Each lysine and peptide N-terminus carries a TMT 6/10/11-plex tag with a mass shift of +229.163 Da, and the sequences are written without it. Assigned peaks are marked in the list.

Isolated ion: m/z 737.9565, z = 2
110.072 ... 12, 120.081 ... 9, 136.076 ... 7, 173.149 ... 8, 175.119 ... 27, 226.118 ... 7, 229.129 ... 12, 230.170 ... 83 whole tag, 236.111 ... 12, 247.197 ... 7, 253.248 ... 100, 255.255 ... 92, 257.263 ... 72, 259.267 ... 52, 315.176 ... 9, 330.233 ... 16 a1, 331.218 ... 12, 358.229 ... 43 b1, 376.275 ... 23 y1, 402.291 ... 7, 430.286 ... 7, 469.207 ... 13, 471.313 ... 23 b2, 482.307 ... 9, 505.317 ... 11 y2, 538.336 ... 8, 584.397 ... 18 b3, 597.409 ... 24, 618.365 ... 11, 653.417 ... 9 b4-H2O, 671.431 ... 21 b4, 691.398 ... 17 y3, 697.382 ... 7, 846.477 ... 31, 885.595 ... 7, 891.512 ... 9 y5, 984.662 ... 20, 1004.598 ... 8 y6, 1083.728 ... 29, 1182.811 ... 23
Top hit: QILSIWEK - confident
PTMs: only the fixed ones
Molecular formula: C64[13C]8H117N13[15N]2O17
Precursor error: +1.6 ppm
Matched intensity: 31%
Bond coverage: 7 of 7
Protein: fructokinase (KIW84_057973, A0A9D4X4P7)
Neutral mass: 1473.898 Da

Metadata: The sample was prepared from Lathyrus oleraceus subsp. oleraceus. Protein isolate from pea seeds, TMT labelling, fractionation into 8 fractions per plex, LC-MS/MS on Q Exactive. Sample details: material: seed protein isolate. Digestion: trypsin. What were the spectra measured on? Q Exactive.